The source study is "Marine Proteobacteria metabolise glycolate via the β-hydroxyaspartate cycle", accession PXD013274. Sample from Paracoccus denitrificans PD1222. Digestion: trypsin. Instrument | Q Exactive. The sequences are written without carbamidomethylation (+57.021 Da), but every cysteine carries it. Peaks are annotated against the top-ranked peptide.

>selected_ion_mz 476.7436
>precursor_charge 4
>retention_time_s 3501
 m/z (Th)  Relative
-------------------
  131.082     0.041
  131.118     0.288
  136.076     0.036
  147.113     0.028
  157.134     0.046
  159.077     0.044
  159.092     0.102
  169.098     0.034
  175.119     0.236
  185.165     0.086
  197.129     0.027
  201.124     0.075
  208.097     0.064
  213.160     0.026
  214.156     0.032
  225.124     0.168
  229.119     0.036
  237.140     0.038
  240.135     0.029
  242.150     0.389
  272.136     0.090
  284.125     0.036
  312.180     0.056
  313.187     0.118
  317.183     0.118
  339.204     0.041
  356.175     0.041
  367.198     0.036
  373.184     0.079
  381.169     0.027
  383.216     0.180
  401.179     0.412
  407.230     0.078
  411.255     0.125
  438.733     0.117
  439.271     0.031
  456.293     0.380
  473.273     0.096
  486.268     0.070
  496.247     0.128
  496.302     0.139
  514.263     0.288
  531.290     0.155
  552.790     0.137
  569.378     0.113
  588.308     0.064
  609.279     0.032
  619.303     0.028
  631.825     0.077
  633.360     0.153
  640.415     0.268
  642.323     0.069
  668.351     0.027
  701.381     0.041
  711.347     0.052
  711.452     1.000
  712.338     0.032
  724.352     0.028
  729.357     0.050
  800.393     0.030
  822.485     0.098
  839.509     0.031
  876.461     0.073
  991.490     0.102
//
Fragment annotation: {"y1+ +R": 175.119, "y2+ +H": 312.180, "y3+ +A": 383.216, "y4+ +I": 496.302, "y5+ +H": 633.360, "y5++": 317.183, "y7+ +GW": 876.461, "y7++": 438.733, "y8+ +D": 991.490, "y8++": 496.247, "y9++ +I": 552.790, "y10++ +A": 588.308, "y11++ +S": 631.825, "b2+ +RD": 272.136, "b3+ +E": 401.179, "b4+ +L": 514.263, "b5+ +Q": 642.323, "b6+ +S": 729.357, "b7+ +A": 800.393, "b6-H2O+": 711.347, "b6-H2O++": 356.175, "a3+": 373.184, "a4+": 486.268, "int. GWH": 381.169, "imm. W": 159.092}
Peptide: RDELQSAIDGWHIAHR
Match confidence: confident
Competing matches: n/a
Mods: none | Elemental formula: C82H126N28O25 | Theoretical neutral mass: 1902.9449 Da | Precursor error: +0.2 ppm | Share of listed intensity explained: 40% | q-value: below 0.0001 | Taxon: Paracoccus denitrificans | Stretches of unproven order: R1-D2, G10-W11
Looks chimeric with: LQAAIPALR (2+, m/z 476.80): b2+ 242.150, b3+ 313.187, y4+ 456.293, y5+ 569.378, y6+ 640.415, y7+ 711.452, y8+ 839.509